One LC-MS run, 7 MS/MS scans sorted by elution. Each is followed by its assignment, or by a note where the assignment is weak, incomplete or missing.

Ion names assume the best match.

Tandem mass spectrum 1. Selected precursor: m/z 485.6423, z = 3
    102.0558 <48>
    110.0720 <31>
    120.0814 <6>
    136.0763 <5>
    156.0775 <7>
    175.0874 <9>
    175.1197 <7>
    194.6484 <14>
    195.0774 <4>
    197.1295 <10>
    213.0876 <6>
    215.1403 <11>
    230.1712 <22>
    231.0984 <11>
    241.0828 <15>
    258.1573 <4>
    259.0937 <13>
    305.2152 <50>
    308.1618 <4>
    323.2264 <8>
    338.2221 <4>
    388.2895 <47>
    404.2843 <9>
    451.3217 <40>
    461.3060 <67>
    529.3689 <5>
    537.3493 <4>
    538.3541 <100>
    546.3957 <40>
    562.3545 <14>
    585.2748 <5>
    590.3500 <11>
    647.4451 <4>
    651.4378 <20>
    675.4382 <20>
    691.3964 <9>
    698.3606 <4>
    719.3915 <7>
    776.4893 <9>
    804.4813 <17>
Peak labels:
451.3217 y1 +K[+304.2071]
538.3541 y2 +S
651.4378 y3 +L
546.3957 b2 +K[+304.2071]I
675.4382 b3 +E
338.2221 b3^2+
804.4813 b4 +E
529.3689 b2-NH3
647.4451 a3
776.4893 a4
102.0558 E immonium
305.2152 whole tag
Putative peptide: K[+304.2071]IEELSK[+304.2071] (possible, 40%); alternatively K[+304.2071]LEELSK[+304.2071] (possible, 40%)
The I/L forms fit the peaks equally well.
Observed mass: 1453.905 Da

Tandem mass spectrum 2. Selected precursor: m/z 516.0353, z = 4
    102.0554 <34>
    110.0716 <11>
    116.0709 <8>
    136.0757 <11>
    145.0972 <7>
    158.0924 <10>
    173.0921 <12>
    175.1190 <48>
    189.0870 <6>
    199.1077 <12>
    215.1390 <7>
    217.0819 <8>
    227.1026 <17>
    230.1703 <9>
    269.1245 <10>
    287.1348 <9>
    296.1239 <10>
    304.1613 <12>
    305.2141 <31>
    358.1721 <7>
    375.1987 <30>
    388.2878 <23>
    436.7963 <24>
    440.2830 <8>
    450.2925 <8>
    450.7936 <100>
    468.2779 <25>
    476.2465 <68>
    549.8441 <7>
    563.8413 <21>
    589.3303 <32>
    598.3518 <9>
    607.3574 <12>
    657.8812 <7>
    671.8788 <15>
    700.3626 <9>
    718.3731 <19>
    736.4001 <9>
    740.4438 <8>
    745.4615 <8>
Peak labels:
175.1190 y1 +R
304.1613 y2 +E
375.1987 y3 +A
476.2465 y4 +T
589.3303 y5 +L
718.3731 y6 +E
468.2779 b1 +[+304.2071]-Y
450.7936 b2^2+ +K[+304.2071]
563.8413 b4^2+ +PE
607.3574 b5^2+ +S
671.8788 b6^2+ +E
736.4001 b7^2+ +E
158.0924 y1-NH3
287.1348 y2-NH3
358.1721 y3-NH3
700.3626 y6-H2O
598.3518 b5-H2O^2+
440.2830 a1
145.0972 int. TA-CO
173.0921 int. TA
189.0870 int. ES-CO
199.1077 int. PE-CO
215.1390 int. LT
217.0819 int. ES
227.1026 int. PE
102.0554 E immonium
136.0757 Y immonium
305.2141 whole tag
Putative peptide: [+304.2071]-YK[+304.2071]PESEELTAER as its M+1 isotope (confident, 99%)
Molecular formula: C78[13C]14H148N18[15N]4O30; Monoisotopic mass: 2059.1083 Da; Intensity explained: 82%; Taxon: Homo sapiens; Observed mass: 2060.112 Da (M+1 peak); Order not shown by the fragments: P3-E4

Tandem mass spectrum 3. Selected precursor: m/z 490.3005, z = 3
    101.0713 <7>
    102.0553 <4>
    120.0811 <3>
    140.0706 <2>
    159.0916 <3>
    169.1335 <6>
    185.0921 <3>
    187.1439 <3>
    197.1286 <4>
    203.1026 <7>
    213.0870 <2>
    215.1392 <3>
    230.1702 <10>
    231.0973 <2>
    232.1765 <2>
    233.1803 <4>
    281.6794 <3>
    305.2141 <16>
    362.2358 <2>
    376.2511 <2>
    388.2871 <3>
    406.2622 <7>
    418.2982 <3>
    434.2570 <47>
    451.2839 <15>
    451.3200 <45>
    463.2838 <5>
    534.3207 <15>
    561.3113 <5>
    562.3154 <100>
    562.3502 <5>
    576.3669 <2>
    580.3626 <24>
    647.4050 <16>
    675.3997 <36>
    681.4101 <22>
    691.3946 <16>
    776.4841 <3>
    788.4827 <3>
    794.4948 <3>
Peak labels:
451.3200 y1 +K[+304.2071]
580.3626 y2 +E
681.4101 y3 +T
794.4948 y4 +L
434.2570 b1 +[+304.2071]-E
562.3154 b2 +Q
675.3997 b3 +I
788.4827 b4 +L
562.3502 y2-H2O
281.6794 y2-H2O^2+
776.4841 y4-H2O
406.2622 a1
534.3207 a2
647.4050 a3
187.1439 int. LT-CO
197.1286 int. LT-H2O
203.1026 int. TE-CO
213.0870 int. TE-H2O
215.1392 int. LT
231.0973 int. TE
101.0713 Q immonium
102.0553 E immonium
305.2141 whole tag
Putative peptide: [+304.2071]-EQILTEK[+304.2071] (confident, 99%)
Molecular formula: C53[13C]14H115N11[15N]4O20; Monoisotopic mass: 1467.8794 Da; Intensity explained: 81%; Taxon: Homo sapiens; Observed mass: 1467.880 Da; Order not shown by the fragments: none

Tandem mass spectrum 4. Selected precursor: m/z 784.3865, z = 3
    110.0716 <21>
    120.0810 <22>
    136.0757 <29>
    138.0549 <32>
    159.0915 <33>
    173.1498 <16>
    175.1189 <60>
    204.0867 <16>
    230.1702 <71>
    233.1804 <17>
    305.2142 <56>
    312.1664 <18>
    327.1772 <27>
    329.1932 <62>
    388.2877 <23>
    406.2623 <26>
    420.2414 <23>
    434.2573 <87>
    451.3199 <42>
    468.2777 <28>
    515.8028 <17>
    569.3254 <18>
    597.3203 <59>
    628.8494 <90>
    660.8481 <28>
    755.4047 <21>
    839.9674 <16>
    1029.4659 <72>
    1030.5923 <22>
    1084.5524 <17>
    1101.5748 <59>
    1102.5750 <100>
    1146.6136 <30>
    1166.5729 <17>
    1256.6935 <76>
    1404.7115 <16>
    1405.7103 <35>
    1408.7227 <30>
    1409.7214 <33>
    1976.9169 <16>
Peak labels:
175.1189 y1 +R
329.1932 y3 +PG
660.8481 y9^2+
434.2573 b1 +[+304.2071]-E
597.3203 b2 +Y
1029.4659 b5 +WMD
312.1664 y3-NH3
1030.5923 y7-CH4SO
1256.6935 y9-CH4SO
628.8494 y9-CH4SO^2+
406.2623 a1
569.3254 a2
755.4047 a3
136.0757 Y immonium
159.0915 W immonium
305.2142 whole tag
Putative peptide: [+304.2071]-EYWMDPEGEM[+15.9949]K[+304.2071]PGR as its M+2 isotope (possible, 50%)
Observed mass: 2350.138 Da (M+2 peak)

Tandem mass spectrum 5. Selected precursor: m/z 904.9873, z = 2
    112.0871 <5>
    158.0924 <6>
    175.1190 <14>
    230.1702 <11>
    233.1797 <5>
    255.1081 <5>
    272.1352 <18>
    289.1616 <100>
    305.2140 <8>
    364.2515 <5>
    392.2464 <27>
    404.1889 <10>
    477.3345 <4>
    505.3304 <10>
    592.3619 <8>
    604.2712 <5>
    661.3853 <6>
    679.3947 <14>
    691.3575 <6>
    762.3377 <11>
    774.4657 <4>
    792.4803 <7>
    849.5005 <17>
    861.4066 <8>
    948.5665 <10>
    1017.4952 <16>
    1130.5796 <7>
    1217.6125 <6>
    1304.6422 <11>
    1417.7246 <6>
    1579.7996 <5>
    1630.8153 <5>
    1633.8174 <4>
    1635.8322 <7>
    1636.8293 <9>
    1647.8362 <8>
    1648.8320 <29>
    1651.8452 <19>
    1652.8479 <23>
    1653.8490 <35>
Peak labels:
175.1190 y1 +R
289.1616 y2 +N
404.1889 y3 +D
604.2712 y5 +AE
762.3377 y7 +GT
861.4066 y8 +V
1017.4952 y10 +GV
1130.5796 y11 +I
1217.6125 y12 +S
1304.6422 y13 +S
1417.7246 y14 +I
392.2464 b1 +[+304.2071]-S
505.3304 b2 +I
592.3619 b3 +S
679.3947 b4 +S
792.4803 b5 +I
849.5005 b6 +G
948.5665 b7 +V
158.0924 y1-NH3
272.1352 y2-NH3
661.3853 b4-H2O
774.4657 b5-H2O
364.2515 a1
477.3345 a2
112.0871 R-NH3 immonium
305.2140 whole tag
Putative peptide: [+304.2071]-SISSIGVVGTAEDNR (confident, 99%)
Molecular formula: C69[13C]7H130N20[15N]2O28; Monoisotopic mass: 1807.9600 Da; Intensity explained: 67%; Observed mass: 1807.960 Da; Cleavage: one end was not made by the enzyme; Order not shown by the fragments: G9-T10, A11-E12

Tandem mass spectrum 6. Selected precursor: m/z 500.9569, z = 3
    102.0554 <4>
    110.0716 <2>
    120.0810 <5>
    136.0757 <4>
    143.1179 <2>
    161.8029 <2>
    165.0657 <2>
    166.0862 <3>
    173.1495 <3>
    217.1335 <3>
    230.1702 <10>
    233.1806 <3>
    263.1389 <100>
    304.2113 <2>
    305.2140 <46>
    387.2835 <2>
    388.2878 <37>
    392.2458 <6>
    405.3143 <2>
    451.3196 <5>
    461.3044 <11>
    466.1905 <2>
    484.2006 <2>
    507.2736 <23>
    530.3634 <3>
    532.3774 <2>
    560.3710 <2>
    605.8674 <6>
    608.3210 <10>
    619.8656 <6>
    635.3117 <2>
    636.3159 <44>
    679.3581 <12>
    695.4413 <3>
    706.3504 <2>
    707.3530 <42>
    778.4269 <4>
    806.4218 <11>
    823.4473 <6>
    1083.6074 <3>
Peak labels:
166.0862 y1 +F
263.1389 y2 +P
695.4413 y3 +K[+304.2071]
392.2458 b1 +[+304.2071]-S
507.2736 b2 +D
636.3159 b3 +E
707.3530 b4 +A
806.4218 b5 +V
619.8656 b6^2+ +K[+304.2071]
608.3210 a3
679.3581 a4
778.4269 a5
530.3634 int. K[+304.2071]P
532.3774 int. VK[+304.2071]
102.0554 E immonium
120.0810 F immonium
305.2140 whole tag
Putative peptide: [+304.2071]-SDEAVK[+304.2071]PF (confident, 99%)
Molecular formula: C56[13C]14H111N11[15N]4O20; Monoisotopic mass: 1499.8481 Da; Intensity explained: 74%; Taxon: Homo sapiens; Observed mass: 1499.849 Da; Cleavage: one end was not made by the enzyme; Order not shown by the fragments: none

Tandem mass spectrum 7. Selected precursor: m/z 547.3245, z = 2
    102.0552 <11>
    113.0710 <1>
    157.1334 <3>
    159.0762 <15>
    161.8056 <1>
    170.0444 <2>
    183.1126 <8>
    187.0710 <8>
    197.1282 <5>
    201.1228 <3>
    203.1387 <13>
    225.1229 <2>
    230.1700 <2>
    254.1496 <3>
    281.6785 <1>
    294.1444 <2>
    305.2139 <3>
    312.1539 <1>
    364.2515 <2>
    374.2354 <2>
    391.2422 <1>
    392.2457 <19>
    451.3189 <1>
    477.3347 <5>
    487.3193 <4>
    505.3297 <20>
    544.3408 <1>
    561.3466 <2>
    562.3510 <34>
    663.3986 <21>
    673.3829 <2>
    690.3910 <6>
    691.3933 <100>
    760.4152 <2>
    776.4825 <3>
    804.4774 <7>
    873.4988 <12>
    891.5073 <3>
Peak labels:
203.1387 y2 +AL
392.2457 b1 +[+304.2071]-S
505.3297 b2 +L
562.3510 b3 +G
691.3933 b4 +E
804.4774 b5 +I
891.5073 b6 +S
487.3193 b2-H2O
544.3408 b3-H2O
673.3829 b4-H2O
873.4988 b6-H2O
364.2515 a1
477.3347 a2
663.3986 a4
776.4825 a5
159.0762 int. SA
183.1126 int. IS-H2O
187.0710 int. GE
201.1228 int. IS
102.0552 E immonium
305.2139 whole tag
Putative peptide: [+304.2071]-SLGEISAL (confident, 99%)
Molecular formula: C42[13C]7H85N9[15N]2O16; Monoisotopic mass: 1092.6351 Da; Intensity explained: 89%; Taxon: Homo sapiens; Observed mass: 1092.634 Da; Cleavage: one end was not made by the enzyme; Order not shown by the fragments: A7-L8

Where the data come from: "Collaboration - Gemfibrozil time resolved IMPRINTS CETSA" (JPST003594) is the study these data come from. The origin of the sample is Homo sapiens. Sample conditions: strain: PC3; fraction: 8. The proteins underwent trypsin digestion. Instrument: Q Exactive (fragmentation by HCD).